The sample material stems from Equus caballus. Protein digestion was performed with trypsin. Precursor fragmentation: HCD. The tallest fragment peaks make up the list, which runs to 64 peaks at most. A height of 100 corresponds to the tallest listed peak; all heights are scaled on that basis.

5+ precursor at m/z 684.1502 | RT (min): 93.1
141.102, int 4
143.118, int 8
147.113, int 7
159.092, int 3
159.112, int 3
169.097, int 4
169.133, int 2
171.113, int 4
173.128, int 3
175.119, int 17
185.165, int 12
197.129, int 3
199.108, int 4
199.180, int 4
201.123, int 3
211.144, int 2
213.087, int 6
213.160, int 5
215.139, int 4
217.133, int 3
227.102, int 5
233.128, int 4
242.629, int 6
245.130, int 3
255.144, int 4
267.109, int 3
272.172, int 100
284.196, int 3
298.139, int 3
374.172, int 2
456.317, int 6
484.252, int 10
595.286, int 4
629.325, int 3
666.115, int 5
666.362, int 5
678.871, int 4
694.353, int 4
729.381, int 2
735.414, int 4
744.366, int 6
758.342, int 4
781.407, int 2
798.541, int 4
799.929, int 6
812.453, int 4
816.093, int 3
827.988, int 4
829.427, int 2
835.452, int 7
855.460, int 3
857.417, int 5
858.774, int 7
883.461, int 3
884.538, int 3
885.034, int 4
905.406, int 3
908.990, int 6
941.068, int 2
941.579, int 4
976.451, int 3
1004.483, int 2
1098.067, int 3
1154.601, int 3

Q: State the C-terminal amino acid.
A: The residue is arginine (R).

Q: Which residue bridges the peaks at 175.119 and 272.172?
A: The step is 97.053; proline (P) has residue mass 97.053 and matches it.

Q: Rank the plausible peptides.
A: {"VITFHKKEPFELEAFYTNLHEVPYPDPR": "99%"}

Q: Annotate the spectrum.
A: 169.133: int(VP-CO), 175.119: y1, 185.165: a2, 197.129: int(VP), 199.108: int(EP-CO), 213.087: int(PD), 213.160: b2, 215.139: int(IT), 217.133: int(PF-CO), 227.102: int(EP), 242.629: y4^2, 245.130: int(PF), 255.144: y2-NH3, 267.109: int(HE), 272.172: y2, 374.172: int(EPF), 484.252: y4, 678.871: b11^2, 694.353: b17^3, 735.414: b12^2, 744.366: y6, 799.929: b13^2, 835.452: b14^2, 858.774: b21^3, 908.990: b15^2, 1098.067: b18^2, 1154.601: b19^2